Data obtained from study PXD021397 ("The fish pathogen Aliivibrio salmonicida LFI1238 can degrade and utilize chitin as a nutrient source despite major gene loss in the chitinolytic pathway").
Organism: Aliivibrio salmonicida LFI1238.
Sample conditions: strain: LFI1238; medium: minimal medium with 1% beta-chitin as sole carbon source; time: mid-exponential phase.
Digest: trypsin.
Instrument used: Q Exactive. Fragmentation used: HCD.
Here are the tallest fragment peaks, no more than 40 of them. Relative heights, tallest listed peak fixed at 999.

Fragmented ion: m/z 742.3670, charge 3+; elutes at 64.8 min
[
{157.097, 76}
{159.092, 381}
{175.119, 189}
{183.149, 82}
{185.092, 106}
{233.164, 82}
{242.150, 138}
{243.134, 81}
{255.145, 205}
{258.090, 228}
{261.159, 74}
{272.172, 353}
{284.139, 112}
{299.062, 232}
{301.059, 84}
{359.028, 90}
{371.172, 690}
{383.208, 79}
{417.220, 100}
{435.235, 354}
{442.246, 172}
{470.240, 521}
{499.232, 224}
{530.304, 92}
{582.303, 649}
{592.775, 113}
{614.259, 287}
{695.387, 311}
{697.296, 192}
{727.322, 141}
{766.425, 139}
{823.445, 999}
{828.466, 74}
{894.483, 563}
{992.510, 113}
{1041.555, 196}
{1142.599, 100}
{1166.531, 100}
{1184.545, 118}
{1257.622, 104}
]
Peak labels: y1 (175.119) | y2 (272.172) | y3 (435.235) | y4 (582.303) | y5 (695.387) | y6 (766.425) | y7 (823.445) | y8 (894.483) | y9 (1041.555) | y10 (1142.599) | y11 (1257.622) | b2 (185.092) | b3 (371.172) | b4 (470.240) | b6 (727.322) | b10 (1184.545) | y2-NH3 (255.145) | b10-H2O (1166.531) | a2 (157.097) | a4 (442.246) | int(LF-CO) (233.164) | int(LQ) (242.150) | int(PC[Carbamidomethyl]) (258.090) | int(LF) (261.159) | int(PW) (284.139) | int(PWV) (383.208) | int(PC[Carbamidomethyl]LQ) (499.232) | int(PC[Carbamidomethyl]LQD) (614.259) | imm(W) (159.092)
Match: SPWVPC[Carbamidomethyl]LQDTFAGALFYPR - 0.99
Mass error: +0.7 ppm | Bonds covered: 15 of 18 | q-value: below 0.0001 | Residues the ladder does not order: S1-P2, P5-C6, L7-Q8